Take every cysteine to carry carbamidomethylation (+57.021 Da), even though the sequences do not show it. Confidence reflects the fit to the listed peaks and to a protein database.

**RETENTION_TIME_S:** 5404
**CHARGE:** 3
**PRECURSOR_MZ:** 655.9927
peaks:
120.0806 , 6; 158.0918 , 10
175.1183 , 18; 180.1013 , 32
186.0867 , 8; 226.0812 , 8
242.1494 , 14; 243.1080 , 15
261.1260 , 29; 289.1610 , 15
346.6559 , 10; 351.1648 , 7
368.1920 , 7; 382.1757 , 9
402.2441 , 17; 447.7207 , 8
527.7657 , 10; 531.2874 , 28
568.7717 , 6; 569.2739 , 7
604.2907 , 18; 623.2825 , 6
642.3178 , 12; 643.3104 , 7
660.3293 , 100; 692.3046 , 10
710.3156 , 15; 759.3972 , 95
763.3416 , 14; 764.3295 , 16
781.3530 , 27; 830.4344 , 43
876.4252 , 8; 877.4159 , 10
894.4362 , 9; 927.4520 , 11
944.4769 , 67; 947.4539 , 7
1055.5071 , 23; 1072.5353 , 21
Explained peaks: y1 = 175.1183, y2 = 289.1610, y3 = 402.2441, y4 = 531.2874, y5 = 660.3293, y6 = 759.3972, y7 = 830.4344, y8 = 944.4769, y9 = 1072.5353, b2 = 261.1260, b5 = 623.2825, b6 = 710.3156, b7 = 781.3530, b8 = 894.4362, y1-NH3 = 158.0918, y5-H2O = 642.3178, y8-NH3 = 927.4520, y9-NH3 = 1055.5071, y9-H2O++ = 527.7657, b6-H2O = 692.3046, b7-H2O = 763.3416, b7-NH3 = 764.3295, b8-H2O = 876.4252, b8-NH3 = 877.4159, NA internal = 186.0867, LQ internal = 242.1494, QN internal = 243.1080, Imm-F = 120.0806
Possible peptides:
1) LM(ox)FTNSALQNAVEELNR 99%
Molecular formula: C83H136N24O29S
Precursor mass error: -3.2 ppm
Bond coverage: 13 of 16
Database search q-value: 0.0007
Protein's organism: Nitrososphaera viennensis

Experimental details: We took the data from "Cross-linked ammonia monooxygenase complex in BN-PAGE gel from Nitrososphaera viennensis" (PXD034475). organism=Nitrososphaera viennensis EN76. Sample conditions: strain: EN76; material: membrane protein complex (ammonia monooxygenase band); treatment: DSSO cross-linking; medium: freshwater medium with ammonium chloride and pyruvate, continuous culture; extract: DDM membrane extract, BN-PAGE band 7. The sample was digested using trypsin. Spectra were recorded on Q Exactive HF using HCD fragmentation.